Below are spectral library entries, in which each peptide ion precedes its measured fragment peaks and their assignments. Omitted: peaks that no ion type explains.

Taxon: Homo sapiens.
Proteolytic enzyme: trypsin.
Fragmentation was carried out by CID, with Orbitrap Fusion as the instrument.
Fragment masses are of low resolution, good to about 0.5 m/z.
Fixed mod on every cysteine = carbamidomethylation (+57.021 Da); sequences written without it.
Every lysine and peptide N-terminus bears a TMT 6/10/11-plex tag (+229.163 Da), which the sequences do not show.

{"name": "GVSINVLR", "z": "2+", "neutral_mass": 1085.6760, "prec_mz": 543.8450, "mass": [175.08, 271.16, 386.26, 473.28, 501.31, 535.02, 586.39, 614.29, 615.11, 700.39, 701.47, 702.53, 799.52, 800.50, 912.60, 913.58], "intensity": [48, 23, 29, 29, 19, 100, 32, 92, 22, 80, 64, 26, 84, 48, 80, 56], "ion": ["y1", "y2-NH3", "b2", "b3", "y4", "precursor-H2O 2+", "b4", "y5", "y5 isotope", "b5", "y6", "y6 isotope", "b6", "y7", "b7", "b7 isotope"]}
Reliability: 99%

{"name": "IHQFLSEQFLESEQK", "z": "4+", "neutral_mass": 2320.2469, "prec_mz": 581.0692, "mass": [360.66, 376.24, 377.23, 504.32, 505.37, 606.87, 633.44, 680.41, 703.32, 720.33, 737.07, 801.68, 836.08, 845.09, 909.48], "intensity": [12, 56, 5, 66, 30, 32, 12, 35, 5, 12, 45, 100, 27, 9, 8], "ion": ["y4 2+", "y1", "y1 isotope", "y2", "y2 isotope", "b8 2+", "y3", "b9 2+", "y4-NH3", "y4", "b10 2+", "b11 2+", "b12-H2O 2+", "b12 2+", "b13 2+"]}
Reliability: 99%

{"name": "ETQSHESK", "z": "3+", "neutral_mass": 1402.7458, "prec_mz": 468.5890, "mass": [365.40, 376.27, 377.40, 397.80, 406.78, 408.83, 445.32, 446.20, 447.25, 460.27, 463.22, 464.18, 523.61, 574.35, 588.26, 589.37, 592.43, 593.36, 657.32, 658.32, 675.37, 676.31], "intensity": [25, 21, 4, 36, 49, 7, 4, 12, 5, 6, 100, 12, 11, 10, 22, 5, 61, 15, 12, 4, 38, 13], "ion": ["y4 2+", "y1", "y1 isotope", "b5-H2O 2+", "b5 2+", "y5 2+", "y2-H2O", "y2-NH3", "y2-NH3 isotope", "b2", "y2", "y2 isotope", "y7 2+", "y3-H2O", "b3", "b3 isotope", "y3", "y3 isotope", "b4-H2O", "b4-H2O isotope", "b4", "b4 isotope"]}
Reliability: 99%

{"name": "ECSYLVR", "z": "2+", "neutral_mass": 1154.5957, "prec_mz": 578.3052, "mass": [175.09, 331.16, 359.17, 370.33, 491.14, 569.42, 637.43, 751.29, 769.25, 770.30, 797.37, 798.31, 882.40, 883.40, 981.48, 982.51], "intensity": [28, 20, 11, 7, 12, 72, 19, 7, 51, 14, 32, 10, 100, 24, 80, 24], "ion": ["y1", "a1", "b1", "y3-NH3", "a2", "precursor-H2O 2+", "y5", "b4-H2O", "b4", "b4 isotope", "y6", "y6 isotope", "b5", "b5 isotope", "b6", "b6 isotope"]}
Reliability: 90%

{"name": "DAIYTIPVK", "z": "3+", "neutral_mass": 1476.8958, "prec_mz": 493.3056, "mass": [286.82, 343.24, 376.30, 377.30, 397.28, 444.93, 453.83, 487.37, 572.41, 573.41, 775.42, 776.45, 793.47, 794.43, 906.55, 907.50], "intensity": [62, 2, 10, 1, 8, 85, 52, 4, 100, 27, 4, 2, 11, 3, 24, 10], "ion": ["y3 2+", "y4 2+", "y1", "y1 isotope", "b5 2+", "b6-H2O 2+", "b6 2+", "precursor-H2O 3+", "y3", "y3 isotope", "b5-H2O", "b5-H2O isotope", "b5", "b5 isotope", "b6", "b6 isotope"]}
Reliability: 99%

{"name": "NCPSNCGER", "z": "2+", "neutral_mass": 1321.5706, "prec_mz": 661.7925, "mass": [344.19, 361.25, 476.24, 504.22, 505.28, 521.22, 601.22, 653.28, 688.36, 722.26, 784.41, 802.41, 803.36, 819.37, 820.33, 962.45, 963.44, 979.38, 980.42, 1019.41, 1020.51, 1120.45, 1131.42, 1148.45, 1149.45], "intensity": [27, 7, 24, 58, 15, 10, 6, 100, 12, 5, 4, 28, 6, 57, 24, 14, 5, 25, 9, 7, 5, 4, 6, 34, 13], "ion": ["b1", "y3", "a2", "b2", "b2 isotope", "y4", "b3", "precursor-H2O 2+", "b4", "y6", "b5-H2O", "b5", "b5 isotope", "y7", "y7 isotope", "b6", "b6 isotope", "y8", "y8 isotope", "b7", "b7 isotope", "a8", "b8-NH3", "b8", "b8 isotope"]}
Reliability: 99%